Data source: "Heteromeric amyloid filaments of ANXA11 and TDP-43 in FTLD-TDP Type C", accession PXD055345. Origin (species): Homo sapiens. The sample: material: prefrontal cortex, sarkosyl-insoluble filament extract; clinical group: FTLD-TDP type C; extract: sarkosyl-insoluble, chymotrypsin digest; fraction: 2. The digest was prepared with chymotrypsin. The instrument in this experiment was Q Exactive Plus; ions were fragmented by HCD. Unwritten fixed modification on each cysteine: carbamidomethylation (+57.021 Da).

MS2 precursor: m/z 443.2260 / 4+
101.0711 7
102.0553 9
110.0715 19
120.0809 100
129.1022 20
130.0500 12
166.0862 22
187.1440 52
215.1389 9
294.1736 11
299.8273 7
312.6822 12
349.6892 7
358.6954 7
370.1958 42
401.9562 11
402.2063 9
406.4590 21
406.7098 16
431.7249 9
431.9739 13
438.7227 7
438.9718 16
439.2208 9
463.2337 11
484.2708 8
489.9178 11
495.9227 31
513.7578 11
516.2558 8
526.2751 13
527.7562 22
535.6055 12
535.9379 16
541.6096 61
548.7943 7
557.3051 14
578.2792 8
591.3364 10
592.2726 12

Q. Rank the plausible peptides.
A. {"RVPRDDWEEKRHF": "99%"}

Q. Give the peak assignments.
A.
- imm(E), 102.0553
- imm(H), 110.0715
- b2-NH3++, 120.0809
- y1, 166.0862
- y4++, 294.1736
- b5++, 312.6822
- y5-H2O++, 349.6892
- y5++, 358.6954
- b6++, 370.1958
- precursor-H2O++++, 438.7227
- precursor-NH3++++, 438.9718
- precursor-NH3++++ isotope, 439.2208
- b7++, 463.2337
- b11+++, 489.9178
- y7++, 516.2558
- b8++, 527.7562
- b12+++, 535.6055
- b12+++ isotope, 535.9379
- b9++, 592.2726

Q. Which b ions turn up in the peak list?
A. b5, b6, b7, b8, b9, b11 and b12.

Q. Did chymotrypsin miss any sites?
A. Missed cleavage count: 1; located after W7.

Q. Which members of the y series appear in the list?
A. y1, y4, y5 and y7.